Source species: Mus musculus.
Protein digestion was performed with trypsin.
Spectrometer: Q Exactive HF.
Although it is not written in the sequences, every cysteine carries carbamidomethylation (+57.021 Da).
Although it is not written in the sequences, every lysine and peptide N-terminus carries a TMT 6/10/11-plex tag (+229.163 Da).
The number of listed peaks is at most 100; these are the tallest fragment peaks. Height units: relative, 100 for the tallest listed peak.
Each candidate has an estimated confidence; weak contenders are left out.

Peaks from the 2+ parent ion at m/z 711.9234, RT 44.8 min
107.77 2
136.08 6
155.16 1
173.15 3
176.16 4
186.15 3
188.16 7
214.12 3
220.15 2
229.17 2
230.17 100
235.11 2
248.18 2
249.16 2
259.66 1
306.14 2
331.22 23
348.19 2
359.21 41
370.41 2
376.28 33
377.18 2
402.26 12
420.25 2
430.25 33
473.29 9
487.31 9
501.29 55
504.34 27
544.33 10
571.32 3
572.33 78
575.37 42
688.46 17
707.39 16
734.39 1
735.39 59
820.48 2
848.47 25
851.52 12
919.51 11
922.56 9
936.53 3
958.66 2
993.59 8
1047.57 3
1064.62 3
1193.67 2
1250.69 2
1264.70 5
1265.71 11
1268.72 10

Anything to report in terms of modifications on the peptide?
Modifications to report: none.

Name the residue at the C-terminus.
K, lysine.

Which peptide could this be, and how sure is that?
#1 EAAAYIAQK 99%

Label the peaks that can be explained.
  136.08 imm Y
  214.12 int AAA
  230.17 cleaved tag
  235.11 int AY
  306.14 int AAY
  331.22 a(1)
  348.19 int AYI
  359.21 b(1)
  376.28 y(1)
  377.18 int AAAY
  402.26 a(2)
  430.25 b(2)
  473.29 a(3)
  487.31 y(2)-NH3
  501.29 b(3)
  504.34 y(2)
  544.33 a(4)
  572.33 b(4)
  575.37 y(3)
  688.46 y(4)
  707.39 a(5)
  735.39 b(5)
  820.48 a(6)
  848.47 b(6)
  851.52 y(5)
  919.51 b(7)
  922.56 y(6)
  993.59 y(7)
  1047.57 b(8)
  1064.62 y(8)